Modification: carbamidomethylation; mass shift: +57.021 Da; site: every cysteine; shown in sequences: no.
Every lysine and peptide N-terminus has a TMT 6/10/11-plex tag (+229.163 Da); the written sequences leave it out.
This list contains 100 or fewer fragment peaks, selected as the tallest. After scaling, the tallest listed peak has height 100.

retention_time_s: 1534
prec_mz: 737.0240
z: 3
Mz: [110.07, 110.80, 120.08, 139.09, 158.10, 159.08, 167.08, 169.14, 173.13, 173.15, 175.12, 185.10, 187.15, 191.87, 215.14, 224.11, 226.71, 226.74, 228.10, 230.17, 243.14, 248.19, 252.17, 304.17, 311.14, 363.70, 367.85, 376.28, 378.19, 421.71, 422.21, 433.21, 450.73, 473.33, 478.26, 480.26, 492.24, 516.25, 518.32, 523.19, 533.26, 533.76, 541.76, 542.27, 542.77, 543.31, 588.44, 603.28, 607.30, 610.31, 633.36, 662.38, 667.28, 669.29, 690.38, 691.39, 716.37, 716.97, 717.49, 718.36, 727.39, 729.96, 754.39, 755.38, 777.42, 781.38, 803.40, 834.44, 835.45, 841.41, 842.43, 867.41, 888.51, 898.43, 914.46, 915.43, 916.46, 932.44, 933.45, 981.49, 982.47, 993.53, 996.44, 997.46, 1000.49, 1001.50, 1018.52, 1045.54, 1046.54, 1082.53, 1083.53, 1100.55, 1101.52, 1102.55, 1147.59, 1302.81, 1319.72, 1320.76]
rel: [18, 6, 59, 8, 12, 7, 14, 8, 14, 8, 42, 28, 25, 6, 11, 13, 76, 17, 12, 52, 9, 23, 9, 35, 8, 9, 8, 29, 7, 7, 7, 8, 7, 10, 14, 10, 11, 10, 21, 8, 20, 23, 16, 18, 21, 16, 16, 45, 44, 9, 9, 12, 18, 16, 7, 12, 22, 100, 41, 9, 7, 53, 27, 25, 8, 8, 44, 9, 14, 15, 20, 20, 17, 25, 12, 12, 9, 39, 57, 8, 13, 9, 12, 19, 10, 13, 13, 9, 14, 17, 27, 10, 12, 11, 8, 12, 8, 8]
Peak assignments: immonium F = 120.08, y1-NH3 = 158.10, y1 = 175.12, tag ion = 230.17, y2 = 304.17, y3 = 433.21, b2 = 478.26, y4-CH4SO = 516.25, b3-CH4SO = 543.31, y5-CH4SO = 603.28, b3 = 607.30, y5 = 667.28, b4-CH4SO = 690.38, y6-CH4SO = 716.37, b5-CH4SO = 777.42, y7-CH4SO = 803.40, b6-CH4SO = 834.44, b5 = 841.41, b6 = 898.43, y8-CH4SO = 932.44, y8 = 996.44, y9-CH4SO = 1045.54
Rank 1: TM(ox)EFSGTTIESLSM(ox)EER
Estimated confidence: 99%
Close rivals: nothing close
PTMs: oxidation on M2 and oxidation on M14
Chemical formula: C88[13C]4H150N21[15N]O36S2
Theoretical neutral mass: 2208.0129 Da
Intensity explained: 30%
Order not fixed by the main ion series: T1-M2, F4-S5, T7-I9, E10-L12, S13-M14

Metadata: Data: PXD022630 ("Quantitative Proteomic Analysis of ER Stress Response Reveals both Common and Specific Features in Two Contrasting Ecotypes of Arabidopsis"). The sample under study is from Arabidopsis thaliana. Sample details: material: whole seedlings. The peptides result from digestion with trypsin. Recorded with HCD fragmentation (instrument: Q Exactive).